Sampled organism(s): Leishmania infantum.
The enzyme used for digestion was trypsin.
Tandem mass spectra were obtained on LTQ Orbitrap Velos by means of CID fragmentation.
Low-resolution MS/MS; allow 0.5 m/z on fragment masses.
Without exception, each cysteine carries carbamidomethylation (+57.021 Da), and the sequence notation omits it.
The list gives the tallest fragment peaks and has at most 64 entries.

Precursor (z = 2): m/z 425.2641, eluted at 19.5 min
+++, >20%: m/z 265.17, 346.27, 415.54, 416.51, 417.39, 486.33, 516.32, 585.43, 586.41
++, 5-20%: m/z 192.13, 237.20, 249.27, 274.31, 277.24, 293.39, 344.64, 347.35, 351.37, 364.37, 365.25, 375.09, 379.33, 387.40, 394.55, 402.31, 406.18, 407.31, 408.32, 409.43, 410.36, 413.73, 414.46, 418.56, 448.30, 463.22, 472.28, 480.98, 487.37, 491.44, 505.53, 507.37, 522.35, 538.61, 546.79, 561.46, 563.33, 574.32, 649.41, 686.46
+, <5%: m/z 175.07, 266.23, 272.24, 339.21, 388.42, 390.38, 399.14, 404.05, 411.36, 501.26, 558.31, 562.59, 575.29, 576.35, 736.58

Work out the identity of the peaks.
y1 175.07 | a2 237.20 | b2 265.17 | y2 274.31 | b3-H2O 346.27 | b3 364.37 | y3 387.40 | y3 13C 388.42 | precursor-H2O++ 416.51 | b4 463.22 | y4 486.33 | y4 13C 487.37 | b5-H2O 558.31 | y5 585.43 | y5 13C 586.41 | y6 686.46

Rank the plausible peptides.
1) YTVVLVR | secure

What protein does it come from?
Hypothetical_protein_-_conserved (LINF_330022000, A0A6L0XZ38), residues 76 to 82.

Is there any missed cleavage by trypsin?
The peptide contains none.

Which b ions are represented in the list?
b2, b3 and b4.